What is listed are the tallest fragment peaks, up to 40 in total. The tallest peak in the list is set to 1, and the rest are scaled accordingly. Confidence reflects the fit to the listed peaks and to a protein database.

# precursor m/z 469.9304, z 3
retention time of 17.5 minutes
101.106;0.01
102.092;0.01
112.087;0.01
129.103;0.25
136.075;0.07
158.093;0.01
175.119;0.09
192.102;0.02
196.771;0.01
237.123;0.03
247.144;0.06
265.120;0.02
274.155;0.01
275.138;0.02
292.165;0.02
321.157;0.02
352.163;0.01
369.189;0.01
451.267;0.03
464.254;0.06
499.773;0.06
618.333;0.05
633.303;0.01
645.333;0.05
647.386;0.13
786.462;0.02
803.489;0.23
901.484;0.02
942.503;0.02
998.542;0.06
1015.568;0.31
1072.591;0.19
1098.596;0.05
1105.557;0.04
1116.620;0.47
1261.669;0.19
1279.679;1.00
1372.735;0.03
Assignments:
mz,ion
101.11,a1
112.09,R-NH3 immonium
136.08,Y immonium
158.09,y1-NH3
175.12,y1
237.12,b4-NH3²⁺
265.12,internal YT
274.16,b2-H2O
275.14,b2-NH3
292.17,b2
321.16,y2-NH3
369.19,internal PDR
451.27,y3
464.25,parent-NH3³⁺
499.77,y8-NH3²⁺
647.39,y5
786.46,y6-NH3
803.49,y6
901.48,y7-NH3
998.54,y8-NH3
1015.57,y8
1098.60,y9-H2O
1116.62,y9
1261.67,y10-H2O
1279.68,y10
Shortlist: {"KYTPDRPVLYR": "high, 99%"}
Modified residues: none
Theoretical neutral mass: 1406.7670 Da
Mass error: +1.7 ppm
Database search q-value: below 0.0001
Protein: Glycosyl transferase family 1 domain-containing protein (SMACR_05699, A0A8S8ZNX9)

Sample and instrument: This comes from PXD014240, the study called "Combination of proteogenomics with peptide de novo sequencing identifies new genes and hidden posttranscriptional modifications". The sample derives from Sordaria macrospora. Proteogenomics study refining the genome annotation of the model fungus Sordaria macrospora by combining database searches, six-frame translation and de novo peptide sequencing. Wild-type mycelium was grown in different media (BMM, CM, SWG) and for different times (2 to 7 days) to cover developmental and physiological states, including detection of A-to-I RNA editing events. Sample conditions: strain: R19027 (wild type); genotype: wild type; genome: PRJNA391581; material: mycelium; time: 7 days; medium: BMM liquid medium; method: trypsin digestion, pH 8. Digested with trypsin.